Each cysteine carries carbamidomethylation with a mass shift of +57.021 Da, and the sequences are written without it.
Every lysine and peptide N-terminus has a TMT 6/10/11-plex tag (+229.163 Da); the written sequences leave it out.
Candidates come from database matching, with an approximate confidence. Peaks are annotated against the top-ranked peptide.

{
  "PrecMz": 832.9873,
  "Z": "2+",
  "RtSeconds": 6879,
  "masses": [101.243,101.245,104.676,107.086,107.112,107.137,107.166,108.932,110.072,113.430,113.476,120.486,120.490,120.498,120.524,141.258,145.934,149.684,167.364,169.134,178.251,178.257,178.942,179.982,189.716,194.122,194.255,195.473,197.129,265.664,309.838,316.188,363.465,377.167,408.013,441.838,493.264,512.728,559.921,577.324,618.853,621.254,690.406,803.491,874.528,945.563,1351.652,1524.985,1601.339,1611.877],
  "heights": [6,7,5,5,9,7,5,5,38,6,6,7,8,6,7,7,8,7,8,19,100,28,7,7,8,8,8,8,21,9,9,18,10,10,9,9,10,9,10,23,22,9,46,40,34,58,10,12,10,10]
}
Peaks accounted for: y3 316.188, b3 577.324, b4 690.406, b5 803.491, b6 874.528, b7 945.563, b10++ 618.853, immonium H 110.072
Plausible peptides:
- FAELLAAHPGLPVT (confidence 99%)
Mods: only the fixed ones
Chemical formula: C76[13C]4H126N17[15N]O20
Protein: Adenosylcobinamide kinase (Dhaf_3286, B8G2F4)
Protein's organism: Desulfitobacterium hafniense
Measured neutral mass: 1663.960 Da
Termini: one end was not made by the enzyme

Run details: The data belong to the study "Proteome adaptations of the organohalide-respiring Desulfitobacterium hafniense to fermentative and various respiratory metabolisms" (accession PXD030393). The sample was prepared from Desulfitobacterium hafniense DCB-2. Recorded for this sample: strain: DCB-2; material: cells; extract: OFF-Gel peptide fraction; fraction: 04. Protease used: trypsin. The peptide ions were fragmented by HCD; the mass spectrometer was Orbitrap Fusion Lumos.